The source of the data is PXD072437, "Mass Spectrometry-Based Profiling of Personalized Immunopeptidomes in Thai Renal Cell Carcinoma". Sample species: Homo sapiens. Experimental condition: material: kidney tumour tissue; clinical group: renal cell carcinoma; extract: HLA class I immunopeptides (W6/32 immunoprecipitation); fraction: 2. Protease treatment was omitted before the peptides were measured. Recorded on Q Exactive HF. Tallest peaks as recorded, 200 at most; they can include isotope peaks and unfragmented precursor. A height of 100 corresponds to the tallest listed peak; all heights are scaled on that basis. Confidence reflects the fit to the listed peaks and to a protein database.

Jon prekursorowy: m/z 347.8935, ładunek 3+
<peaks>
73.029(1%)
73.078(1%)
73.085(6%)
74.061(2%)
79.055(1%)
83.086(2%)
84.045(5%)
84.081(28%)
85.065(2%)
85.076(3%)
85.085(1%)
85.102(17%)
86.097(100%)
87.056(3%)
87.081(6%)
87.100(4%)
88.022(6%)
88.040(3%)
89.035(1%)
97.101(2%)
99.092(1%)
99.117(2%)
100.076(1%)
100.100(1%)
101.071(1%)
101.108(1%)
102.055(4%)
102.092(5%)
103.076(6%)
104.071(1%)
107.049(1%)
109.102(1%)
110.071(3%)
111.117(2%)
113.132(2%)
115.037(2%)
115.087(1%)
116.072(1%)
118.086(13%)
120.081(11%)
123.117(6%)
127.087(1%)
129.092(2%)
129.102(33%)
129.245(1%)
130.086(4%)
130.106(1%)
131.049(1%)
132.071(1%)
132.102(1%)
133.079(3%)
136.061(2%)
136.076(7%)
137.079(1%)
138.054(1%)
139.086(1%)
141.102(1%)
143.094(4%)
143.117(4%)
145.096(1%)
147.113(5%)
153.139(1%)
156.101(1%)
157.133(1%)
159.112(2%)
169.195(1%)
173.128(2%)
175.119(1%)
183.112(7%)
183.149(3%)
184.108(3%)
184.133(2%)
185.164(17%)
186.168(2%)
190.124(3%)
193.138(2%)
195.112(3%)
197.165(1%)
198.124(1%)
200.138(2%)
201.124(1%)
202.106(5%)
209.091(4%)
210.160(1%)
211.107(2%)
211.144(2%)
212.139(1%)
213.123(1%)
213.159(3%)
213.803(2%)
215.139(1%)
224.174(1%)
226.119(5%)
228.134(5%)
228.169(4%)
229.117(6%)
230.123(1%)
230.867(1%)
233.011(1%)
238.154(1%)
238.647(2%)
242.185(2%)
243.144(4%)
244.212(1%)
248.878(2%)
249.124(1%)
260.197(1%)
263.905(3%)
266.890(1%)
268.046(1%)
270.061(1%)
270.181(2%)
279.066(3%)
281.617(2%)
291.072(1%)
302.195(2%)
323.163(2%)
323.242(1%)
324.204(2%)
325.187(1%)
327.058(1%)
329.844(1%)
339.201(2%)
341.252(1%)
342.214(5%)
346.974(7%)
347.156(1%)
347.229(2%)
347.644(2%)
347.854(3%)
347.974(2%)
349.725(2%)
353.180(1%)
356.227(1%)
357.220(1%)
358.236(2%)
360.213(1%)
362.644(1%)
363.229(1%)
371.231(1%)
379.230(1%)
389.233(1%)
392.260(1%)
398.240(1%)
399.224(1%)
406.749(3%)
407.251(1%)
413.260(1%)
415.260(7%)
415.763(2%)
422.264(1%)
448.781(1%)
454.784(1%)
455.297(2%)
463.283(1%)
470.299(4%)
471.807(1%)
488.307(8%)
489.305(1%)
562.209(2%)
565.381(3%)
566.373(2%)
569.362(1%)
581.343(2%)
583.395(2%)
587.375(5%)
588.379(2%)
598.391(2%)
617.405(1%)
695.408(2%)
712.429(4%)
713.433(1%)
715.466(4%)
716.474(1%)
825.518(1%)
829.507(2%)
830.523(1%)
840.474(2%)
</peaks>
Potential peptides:
1. VINKVKLEV	98%
Modifications: none; Molecular formula: C48H88N12O13; Calculated monoisotopic mass: 1040.6594 Da; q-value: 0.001; Observed mass: 1040.659 Da
Ion assignments: imm(E-H2O) = 84.045; imm(K-NH3) = 84.081; imm(K-NH3) isotope = 85.085; imm(L/I) = 86.097; imm(N) = 87.056; imm(L/I) isotope = 87.100; y1-H2O = 100.076; imm(K) = 101.108; imm(E) = 102.055; y1 = 118.086; a2 = 185.164; a2 isotope = 186.168; b2 = 213.159; y2-H2O = 229.117; y2-H2O isotope = 230.123; int. VKL = 341.252; parent-NH3³⁺ = 342.214; y6-NH3²⁺ = 349.725; int. INK = 356.227; y6²⁺ = 358.236; y3 = 360.213; y7-NH3²⁺ = 406.749; y7-NH3²⁺ isotope = 407.251; y7²⁺ = 415.260; y7²⁺ isotope = 415.763; b4 = 455.297; y8-NH3²⁺ = 463.283; y4-H2O = 470.299; y8²⁺ = 471.807; y4 = 488.307; y5-H2O = 569.362; y5 = 587.375; y5 isotope = 588.379; y6 = 715.466; y6 isotope = 716.474; y7 = 829.507